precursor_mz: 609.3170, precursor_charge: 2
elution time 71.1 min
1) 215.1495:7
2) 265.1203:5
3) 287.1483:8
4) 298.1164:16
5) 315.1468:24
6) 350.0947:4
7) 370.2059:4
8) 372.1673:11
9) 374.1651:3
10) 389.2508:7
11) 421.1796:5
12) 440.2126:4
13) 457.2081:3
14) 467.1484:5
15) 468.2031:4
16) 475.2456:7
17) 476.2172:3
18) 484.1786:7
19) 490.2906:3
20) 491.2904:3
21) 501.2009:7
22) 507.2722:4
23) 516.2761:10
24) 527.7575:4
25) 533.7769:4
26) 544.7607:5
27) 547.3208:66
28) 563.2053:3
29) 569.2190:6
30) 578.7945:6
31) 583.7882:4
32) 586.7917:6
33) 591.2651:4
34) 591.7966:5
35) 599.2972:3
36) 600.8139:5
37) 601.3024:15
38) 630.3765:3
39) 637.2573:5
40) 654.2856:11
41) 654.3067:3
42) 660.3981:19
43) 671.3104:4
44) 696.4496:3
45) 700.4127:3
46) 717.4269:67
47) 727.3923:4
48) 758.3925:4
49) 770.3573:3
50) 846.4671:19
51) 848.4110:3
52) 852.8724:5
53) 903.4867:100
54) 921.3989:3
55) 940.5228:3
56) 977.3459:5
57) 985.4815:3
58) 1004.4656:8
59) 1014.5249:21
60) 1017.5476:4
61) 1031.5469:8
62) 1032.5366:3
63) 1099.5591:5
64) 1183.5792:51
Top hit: WQGEGLGTLTR, 0.50; alternatively WQGEGIGTLTR, 0.50
Leucine and isoleucine cannot be told apart here.
Observed mass: 1216.619 Da
Peak labels under the best match:
1) 215.1495:7 ?
2) 265.1203:5 ?
3) 287.1483:8 a2
4) 298.1164:16 b2-NH3
5) 315.1468:24 b2
6) 350.0947:4 ?
7) 370.2059:4 ?
8) 372.1673:11 b3
9) 374.1651:3 ?
10) 389.2508:7 y3
11) 421.1796:5 ?
12) 440.2126:4 ?
13) 457.2081:3 ?
14) 467.1484:5 ?
15) 468.2031:4 ?
16) 475.2456:7 ?
17) 476.2172:3 ?
18) 484.1786:7 b4-NH3
19) 490.2906:3 y4
20) 491.2904:3 ?
21) 501.2009:7 b4
22) 507.2722:4 y10-H2O++
23) 516.2761:10 y10++
24) 527.7575:4 ?
25) 533.7769:4 ?
26) 544.7607:5 ?
27) 547.3208:66 y5
28) 563.2053:3 ?
29) 569.2190:6 ?
30) 578.7945:6 ?
31) 583.7882:4 ?
32) 586.7917:6 ?
33) 591.2651:4 ?
34) 591.7966:5 ?
35) 599.2972:3 ?
36) 600.8139:5 parent-NH3++
37) 601.3024:15 ?
38) 630.3765:3 ?
39) 637.2573:5 ?
40) 654.2856:11 b6-NH3
41) 654.3067:3 ?
42) 660.3981:19 y6
43) 671.3104:4 b6
44) 696.4496:3 ?
45) 700.4127:3 ?
46) 717.4269:67 y7
47) 727.3923:4 ?
48) 758.3925:4 ?
49) 770.3573:3 ?
50) 846.4671:19 y8
51) 848.4110:3 ?
52) 852.8724:5 ?
53) 903.4867:100 y9
54) 921.3989:3 ?
55) 940.5228:3 ?
56) 977.3459:5 ?
57) 985.4815:3 ?
58) 1004.4656:8 ?
59) 1014.5249:21 y10-NH3
60) 1017.5476:4 ?
61) 1031.5469:8 y10
62) 1032.5366:3 ?
63) 1099.5591:5 ?
64) 1183.5792:51 ?

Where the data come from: Sample organism: Flavobacterium johnsoniae. The sample: medium: CYE medium. Proteolysis: trypsin. The instrument in this experiment was timsTOF Pro.